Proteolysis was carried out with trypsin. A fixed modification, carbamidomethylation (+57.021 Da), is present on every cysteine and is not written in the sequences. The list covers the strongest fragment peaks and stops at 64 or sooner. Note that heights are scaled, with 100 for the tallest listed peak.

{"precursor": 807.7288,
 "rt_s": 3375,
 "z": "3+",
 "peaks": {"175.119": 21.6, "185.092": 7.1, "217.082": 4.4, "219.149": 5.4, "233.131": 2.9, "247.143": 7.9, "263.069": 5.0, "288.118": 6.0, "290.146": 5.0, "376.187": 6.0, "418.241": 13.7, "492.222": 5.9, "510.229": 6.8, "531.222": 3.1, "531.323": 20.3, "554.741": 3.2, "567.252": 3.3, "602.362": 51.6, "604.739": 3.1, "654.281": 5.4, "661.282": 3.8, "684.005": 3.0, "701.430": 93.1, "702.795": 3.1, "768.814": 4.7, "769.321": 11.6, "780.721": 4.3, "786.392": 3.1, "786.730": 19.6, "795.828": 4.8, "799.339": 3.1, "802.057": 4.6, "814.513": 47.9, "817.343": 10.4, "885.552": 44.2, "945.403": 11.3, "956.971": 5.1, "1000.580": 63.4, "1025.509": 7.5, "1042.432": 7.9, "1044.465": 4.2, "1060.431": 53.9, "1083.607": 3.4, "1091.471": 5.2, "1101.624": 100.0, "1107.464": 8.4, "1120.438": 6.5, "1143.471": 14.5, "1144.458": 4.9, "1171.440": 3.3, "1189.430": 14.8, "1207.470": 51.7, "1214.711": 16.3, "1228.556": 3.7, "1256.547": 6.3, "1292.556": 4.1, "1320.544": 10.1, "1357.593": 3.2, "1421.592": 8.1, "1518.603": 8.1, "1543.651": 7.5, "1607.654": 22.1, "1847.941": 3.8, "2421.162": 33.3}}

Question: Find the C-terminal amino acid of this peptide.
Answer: The residue is arginine (R).

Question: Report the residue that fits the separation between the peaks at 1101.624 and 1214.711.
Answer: The two peaks differ by 113.087; this matches leucine or isoleucine (L/I), residue mass 113.084.

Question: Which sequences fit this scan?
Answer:
* SPSTHGSYQDM(ox)ITDAIVALKDR: 99%

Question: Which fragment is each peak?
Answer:
y1 175.119
b2 185.092
TD internal 217.082
DM(ox) internal 263.069
TDA internal 288.118
y2 290.146
y3 418.241
b5-H2O 492.222
b5 510.229
y4 531.323
b6 567.252
y5 602.362
b7 654.281
y6 701.430
b13-NH3(2+) 702.795
b14(2+) 768.814
p-CH4SO(3+) 786.392
b15-NH3(2+) 795.828
b8-H2O 799.339
p-NH3(3+) 802.057
y7 814.513
b8 817.343
y8 885.552
b9 945.403
y9 1000.580
b10-H2O 1042.432
b10 1060.431
y10-H2O 1083.607
y10 1101.624
b11-CH4SO 1143.471
b11 1207.470
y11 1214.711
b12-CH4SO 1256.547
a12 1292.556
b12 1320.544
b13-CH4SO 1357.593
b13 1421.592
b14-H2O 1518.603
b15 1607.654
y17-CH4SO 1847.941
p 2421.162

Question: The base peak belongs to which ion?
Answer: For m/z 1101.624, the assignment is y10: the last 10 residues (TDAIVALKDR), charge 1+.

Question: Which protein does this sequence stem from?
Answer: Histone H1 (SMACR_05926, A0A8S8ZTV5), residues 34 to 55.

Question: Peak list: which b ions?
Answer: b2, b5, b6, b7, b8, b9, b10, b11, b12, b13, b14 and b15.